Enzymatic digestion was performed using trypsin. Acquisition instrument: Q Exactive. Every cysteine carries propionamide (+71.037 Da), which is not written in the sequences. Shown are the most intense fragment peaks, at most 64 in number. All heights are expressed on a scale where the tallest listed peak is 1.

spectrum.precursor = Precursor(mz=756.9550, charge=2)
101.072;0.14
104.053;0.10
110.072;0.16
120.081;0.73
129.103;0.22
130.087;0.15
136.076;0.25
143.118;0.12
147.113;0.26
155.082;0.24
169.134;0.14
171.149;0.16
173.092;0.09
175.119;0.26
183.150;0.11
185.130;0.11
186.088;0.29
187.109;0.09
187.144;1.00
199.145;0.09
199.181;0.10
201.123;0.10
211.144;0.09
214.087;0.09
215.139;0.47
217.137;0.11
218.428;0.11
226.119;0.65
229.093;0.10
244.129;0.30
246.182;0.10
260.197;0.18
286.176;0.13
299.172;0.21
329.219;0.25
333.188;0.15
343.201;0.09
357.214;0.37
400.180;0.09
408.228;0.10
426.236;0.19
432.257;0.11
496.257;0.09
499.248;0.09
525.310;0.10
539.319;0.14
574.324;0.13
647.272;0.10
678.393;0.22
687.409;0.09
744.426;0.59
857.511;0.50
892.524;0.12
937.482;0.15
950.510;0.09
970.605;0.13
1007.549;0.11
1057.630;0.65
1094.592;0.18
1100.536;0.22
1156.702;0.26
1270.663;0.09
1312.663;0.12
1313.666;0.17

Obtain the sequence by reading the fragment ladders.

The neutral mass calculated from the precursor m/z 756.9550 and charge 2+ is 1511.895 Da.

y series (read from the C-terminus; start 19.018, water plus a proton):
y1 147.113: +128.095 = K
y2 246.182: +99.069 = V
y 574.324: +328.142 = an open gap
y 687.409: +113.085 = L/I
y 744.426: +57.017 = G
y 857.511: +113.085 = L/I
y 970.605: +113.094 = L/I
y 1057.630: +87.025 = S
y 1156.702: +99.072 = V
Taking the last y ion from MH+ leaves 356.20 = an open gap

Stepping through the b ions from the N-terminus, beginning from a proton (1.007):
b2 173.092: +172.085 = tentatively A + T, order unknown
b3 244.129: +71.037 = A
b4 357.214: +113.085 = L/I

Sequence with mass gaps: [172.085 Da]ALVSLLGL[328.142 Da]VK. Mass does not tell L from I, so L stands for either.

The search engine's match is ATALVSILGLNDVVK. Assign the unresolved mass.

172.085 = AT (calculated 172.085)
328.142 = NDV (calculated 328.138)
Calculated mass 1511.892 Da; observed 1511.895 Da.

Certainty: almost certain, 99%
Explained peaks:
b3-H2O	226.119
y10	1057.630
y7	744.426
y8	857.511
b4	357.214
b3	244.129
y1	147.113
y11	1156.702
a4	329.219
b2-H2O	155.082
y1-H2O	129.103
y1-NH3	130.087
y9	970.605
internal TAL	286.176
y5	574.324
y2	246.182
b6-H2O	525.310
y6	687.409
b2	173.092